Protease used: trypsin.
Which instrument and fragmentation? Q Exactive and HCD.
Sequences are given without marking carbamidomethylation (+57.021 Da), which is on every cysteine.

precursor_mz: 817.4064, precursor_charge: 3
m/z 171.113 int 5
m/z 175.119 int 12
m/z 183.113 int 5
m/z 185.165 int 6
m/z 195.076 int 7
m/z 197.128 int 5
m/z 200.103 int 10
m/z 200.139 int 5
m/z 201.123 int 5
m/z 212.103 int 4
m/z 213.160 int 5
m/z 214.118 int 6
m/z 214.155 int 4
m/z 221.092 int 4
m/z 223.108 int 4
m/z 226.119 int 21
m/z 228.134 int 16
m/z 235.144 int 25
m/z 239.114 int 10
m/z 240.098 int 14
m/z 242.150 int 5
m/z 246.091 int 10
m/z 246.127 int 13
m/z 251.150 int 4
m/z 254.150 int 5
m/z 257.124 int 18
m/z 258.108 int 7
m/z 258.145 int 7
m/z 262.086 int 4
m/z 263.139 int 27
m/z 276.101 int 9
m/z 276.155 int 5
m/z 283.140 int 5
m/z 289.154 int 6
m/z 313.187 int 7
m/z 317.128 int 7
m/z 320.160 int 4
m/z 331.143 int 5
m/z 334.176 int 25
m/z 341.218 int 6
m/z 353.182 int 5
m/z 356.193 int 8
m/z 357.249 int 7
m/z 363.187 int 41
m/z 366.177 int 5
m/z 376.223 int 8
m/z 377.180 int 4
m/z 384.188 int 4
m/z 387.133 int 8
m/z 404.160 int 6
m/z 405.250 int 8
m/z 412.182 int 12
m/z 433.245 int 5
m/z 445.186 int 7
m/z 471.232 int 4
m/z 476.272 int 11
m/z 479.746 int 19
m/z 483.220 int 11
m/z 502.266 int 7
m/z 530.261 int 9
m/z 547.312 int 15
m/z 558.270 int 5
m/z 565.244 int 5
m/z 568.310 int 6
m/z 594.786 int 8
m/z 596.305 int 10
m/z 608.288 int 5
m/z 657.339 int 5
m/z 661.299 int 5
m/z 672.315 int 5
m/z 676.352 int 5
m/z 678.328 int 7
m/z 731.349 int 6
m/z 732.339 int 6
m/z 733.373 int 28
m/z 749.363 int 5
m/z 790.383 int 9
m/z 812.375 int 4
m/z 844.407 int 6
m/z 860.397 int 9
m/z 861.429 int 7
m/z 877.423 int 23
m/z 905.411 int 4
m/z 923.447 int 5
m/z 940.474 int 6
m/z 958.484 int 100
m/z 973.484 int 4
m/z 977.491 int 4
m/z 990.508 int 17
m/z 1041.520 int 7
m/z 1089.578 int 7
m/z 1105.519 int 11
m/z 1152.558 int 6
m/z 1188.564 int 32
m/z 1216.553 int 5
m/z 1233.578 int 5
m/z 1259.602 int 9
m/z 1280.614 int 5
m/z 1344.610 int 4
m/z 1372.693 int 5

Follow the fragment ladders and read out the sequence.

Converting the precursor at m/z 817.4064 (3+) to neutral mass gives 2449.197 Da.

The y ions, taken from the C-terminus, build up from water plus a proton (19.018):
y2 276.155: +257.137 = possibly E + K, or R + T (order not shown)
y3 363.187: +87.032 = S
y4 476.272: +113.085 = L/I
y5 547.312: +71.040 = A
y6 676.352: +129.040 = E
y7 733.373: +57.021 = G
y8 861.429: +128.056 = Q
y9 958.484: +97.055 = P
y10 1105.519: +147.035 = M(+15.99)
y11 1233.578: +128.059 = Q
From the last y ion to the intact peptide (MH+): 1216.63 = an unread stretch

b series, reading in from the N-terminus, initial value a proton (1.007):
b2 171.113: +170.106 = possibly A + V, or G + L/I (order not shown)
b3 334.176: +163.063 = Y
b4 433.245: +99.069 = V
b6 678.328: +245.083 = possibly M + N (order not shown)
b7 749.363: +71.035 = A
b8 877.423: +128.060 = Q
b9 990.508: +113.085 = L/I
b10 1089.578: +99.070 = V

The complement of y 1233.578 lies 128.06 from b 1089.578: Q

So far the sequence reads <gap 170.106>YV<gap 245.083>AQLVQQM[+15.9949]PQGEALS<gap 257.137>, with masses in place of the unread parts. Read L as L or I.

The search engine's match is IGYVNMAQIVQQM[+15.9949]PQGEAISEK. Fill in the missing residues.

170.106: IG, 170.106 by calculation
245.083: NM, 245.083 by calculation
257.137: EK, 257.138 by calculation
Its calculated mass is 2449.198 Da, and the precursor gives 2449.197.

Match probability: 99%
Ions assigned:
m/z 171.113: b2
m/z 183.113: int IS-H2O
m/z 185.165: int IV-CO
m/z 200.103: int AQ
m/z 200.139: int VQ-CO
m/z 201.123: int IS
m/z 213.160: int IV
m/z 214.118: int VN
m/z 214.155: int QI-CO
m/z 221.092: int GY
m/z 226.119: int PQ
m/z 228.134: int VQ
m/z 235.144: int YV-CO
m/z 240.098: int GEA-H2O
m/z 242.150: int QI
m/z 246.091: int NM
m/z 257.124: int QQ
m/z 258.108: int GEA
m/z 258.145: y2-H2O
m/z 263.139: int YV
m/z 276.101: int QM[+15.9949]
m/z 276.155: y2
m/z 283.140: int PQG
m/z 313.187: int AQI
m/z 317.128: int NMA
m/z 320.160: int GYV
m/z 331.143: int MAQ
m/z 334.176: b3
m/z 341.218: int QIV
m/z 356.193: int VQQ
m/z 363.187: y3
m/z 377.180: int YVN
m/z 404.160: int QQM[+15.9949]
m/z 405.250: a4
m/z 412.182: int PQGE
m/z 433.245: b4
m/z 445.186: int NMAQ
m/z 471.232: y9-NH3 2+
m/z 476.272: y4
m/z 479.746: y9 2+
m/z 483.220: int PQGEA
m/z 530.261: b5-NH3
m/z 547.312: y5
m/z 596.305: int PQGEAI
m/z 608.288: y11-H2O 2+
m/z 661.299: b6-NH3
m/z 672.315: y12-H2O 2+
m/z 676.352: y6
m/z 678.328: b6
m/z 731.349: b7-H2O
m/z 732.339: b7-NH3
m/z 733.373: y7
m/z 749.363: b7
m/z 844.407: y8-NH3
m/z 860.397: b8-NH3
m/z 861.429: y8
m/z 877.423: b8
m/z 940.474: y9-H2O
m/z 958.484: y9
m/z 973.484: b9-NH3
m/z 990.508: b9
m/z 1041.520: y10-CH4SO
m/z 1089.578: b10
m/z 1105.519: y10
m/z 1216.553: y11-NH3
m/z 1233.578: y11
m/z 1344.610: y12-NH3